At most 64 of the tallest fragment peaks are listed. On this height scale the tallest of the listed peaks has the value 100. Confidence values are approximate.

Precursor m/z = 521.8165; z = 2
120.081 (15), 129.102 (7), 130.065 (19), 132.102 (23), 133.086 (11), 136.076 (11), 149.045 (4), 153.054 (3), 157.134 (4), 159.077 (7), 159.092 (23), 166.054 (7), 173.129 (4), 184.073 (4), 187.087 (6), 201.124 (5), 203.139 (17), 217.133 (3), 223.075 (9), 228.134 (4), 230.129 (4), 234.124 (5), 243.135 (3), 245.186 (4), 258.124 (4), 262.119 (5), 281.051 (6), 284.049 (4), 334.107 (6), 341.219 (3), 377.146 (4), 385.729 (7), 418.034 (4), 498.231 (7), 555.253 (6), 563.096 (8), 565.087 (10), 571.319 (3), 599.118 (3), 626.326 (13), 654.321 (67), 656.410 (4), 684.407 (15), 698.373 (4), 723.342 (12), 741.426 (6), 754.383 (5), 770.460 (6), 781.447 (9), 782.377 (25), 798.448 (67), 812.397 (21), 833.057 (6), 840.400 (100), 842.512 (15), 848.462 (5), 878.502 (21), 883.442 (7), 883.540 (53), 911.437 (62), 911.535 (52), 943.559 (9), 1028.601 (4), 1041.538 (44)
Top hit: VTDRVIGGLL [near certain, 99%]
Formula: C46H83N13O14; Theoretical neutral mass: 1041.6182 Da; Mass error: +0.2 ppm; Intensity explained: 29%; Cleavages seen: 7 of 9; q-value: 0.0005; From protein: Collagen alpha-3(VI) chain (COL6A3, P12111); Location: 3040-3049
Assigned peaks: 132.102 is y1; 245.186 is y2; 842.512 is y8; 943.559 is y9; 201.124 is b2; 571.319 is b5; 684.407 is b6; 741.426 is b7; 798.448 is b8; 911.535 is b9; 341.219 is y4-H2O; 173.129 is a2; 656.410 is a6; 883.540 is a9; 228.134 is int IGG

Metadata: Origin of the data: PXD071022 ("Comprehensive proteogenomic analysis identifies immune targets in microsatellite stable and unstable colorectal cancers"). Sample source (organism): Homo sapiens. Conditions of this sample: material: primary tumor tissue (rectum); clinical group: rectum adenocarcinoma; extract: HLA class I peptides (W6/32 immunoprecipitation). The peptides went into the measurement without being digested by a protease. Recorded on Orbitrap Ascend.